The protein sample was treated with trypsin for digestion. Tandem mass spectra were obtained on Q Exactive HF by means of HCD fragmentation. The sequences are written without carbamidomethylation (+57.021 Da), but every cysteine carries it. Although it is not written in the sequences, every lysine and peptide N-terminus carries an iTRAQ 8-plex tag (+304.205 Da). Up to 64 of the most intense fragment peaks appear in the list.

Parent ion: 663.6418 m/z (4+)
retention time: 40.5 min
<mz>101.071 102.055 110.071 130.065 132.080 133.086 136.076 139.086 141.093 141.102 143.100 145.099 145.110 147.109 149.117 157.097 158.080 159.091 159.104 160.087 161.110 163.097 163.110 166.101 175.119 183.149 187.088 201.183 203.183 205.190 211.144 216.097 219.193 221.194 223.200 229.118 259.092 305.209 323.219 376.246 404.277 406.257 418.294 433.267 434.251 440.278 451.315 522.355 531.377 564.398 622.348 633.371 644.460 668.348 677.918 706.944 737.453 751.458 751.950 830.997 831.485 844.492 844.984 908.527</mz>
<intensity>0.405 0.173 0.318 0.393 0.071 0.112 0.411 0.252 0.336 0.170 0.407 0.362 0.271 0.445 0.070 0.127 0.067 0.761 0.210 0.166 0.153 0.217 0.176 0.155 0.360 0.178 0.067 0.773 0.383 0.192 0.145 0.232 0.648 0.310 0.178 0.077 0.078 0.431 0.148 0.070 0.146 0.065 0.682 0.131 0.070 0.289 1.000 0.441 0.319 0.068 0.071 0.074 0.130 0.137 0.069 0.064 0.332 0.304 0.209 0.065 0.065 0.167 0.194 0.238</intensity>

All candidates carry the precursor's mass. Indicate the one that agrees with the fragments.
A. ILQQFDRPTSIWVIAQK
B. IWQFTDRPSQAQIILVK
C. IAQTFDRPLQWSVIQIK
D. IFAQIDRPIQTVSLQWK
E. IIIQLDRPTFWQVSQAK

Choice E, IIIQLDRPTFWQVSQAK.

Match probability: 0.99
Annotation:
y(1) 451.315
y(2) 522.355
y(4) 737.453
b(1) 418.294
b(2) 531.377
b(3) 644.460
b(9)++ 677.918
b(10)++ 751.458
b(11)++ 844.492
b(12)++ 908.527
imm. Q 101.071
imm. W 159.091
tag ion 305.209